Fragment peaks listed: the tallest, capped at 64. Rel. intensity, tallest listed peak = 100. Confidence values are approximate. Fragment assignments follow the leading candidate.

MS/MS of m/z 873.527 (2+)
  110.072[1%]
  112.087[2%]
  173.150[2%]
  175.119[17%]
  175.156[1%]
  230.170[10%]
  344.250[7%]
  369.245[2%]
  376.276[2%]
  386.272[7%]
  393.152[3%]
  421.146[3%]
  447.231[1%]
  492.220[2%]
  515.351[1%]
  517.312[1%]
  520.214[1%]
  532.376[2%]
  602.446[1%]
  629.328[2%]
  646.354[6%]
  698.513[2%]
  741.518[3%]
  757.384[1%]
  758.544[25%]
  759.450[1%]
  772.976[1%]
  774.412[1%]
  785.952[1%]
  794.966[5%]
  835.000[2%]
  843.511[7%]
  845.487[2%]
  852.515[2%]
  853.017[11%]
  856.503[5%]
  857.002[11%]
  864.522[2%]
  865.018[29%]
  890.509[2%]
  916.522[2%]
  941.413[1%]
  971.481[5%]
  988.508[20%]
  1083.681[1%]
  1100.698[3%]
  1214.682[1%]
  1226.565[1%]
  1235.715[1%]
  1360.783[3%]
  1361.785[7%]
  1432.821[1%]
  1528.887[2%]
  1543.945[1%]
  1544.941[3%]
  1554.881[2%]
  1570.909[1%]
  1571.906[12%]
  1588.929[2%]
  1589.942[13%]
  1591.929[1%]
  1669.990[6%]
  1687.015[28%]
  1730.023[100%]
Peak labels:
112.087,imm R-NH3
175.119,y1
230.170,intact tag
386.272,b1
515.351,y2-NH3
517.312,b2
532.376,y2
629.328,b3-NH3
646.354,b3
741.518,y4-NH3
757.384,b4-NH3
758.544,y4
774.412,b4
864.522,p-H2O^2
865.018,p-NH3^2
971.481,b6-NH3
988.508,b6
1083.681,y7-NH3
1100.698,y7
1214.682,b8
1360.783,y9
Shortlist: {"[TMT6plex]-RMEQVDLIK[TMT6plex]R": "confident, 99%"}
Formula: C70[13C]8H138N20[15N]2O20S
Monoisotopic mass: 1745.0388 Da
Share of listed intensity explained: 36%
Bonds covered: 7 of 9
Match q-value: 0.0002
From protein: HTH-type transcriptional regulator MgrA (mgrA, P0C1S0)
Location: 75-84
Species: Staphylococcus aureus
Observed mass: 1745.039 Da
Residues whose order the peaks leave open: V5-D6

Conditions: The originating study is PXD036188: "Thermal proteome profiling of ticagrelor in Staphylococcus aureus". Sample species: Staphylococcus aureus. Cells or lysate treated with ticagrelor doses, heated across a temperature range; soluble protein collected, processed by modified SP3, trypsin-digested, TMT-labelled, analysed by shotgun LC-MS/MS on a Q Exactive Orbitrap. Sample details: tmt mix: ticagrelor doses and temperatures (2D thermal proteome profiling). The protein sample was treated with trypsin for digestion. The instrument used was Q Exactive.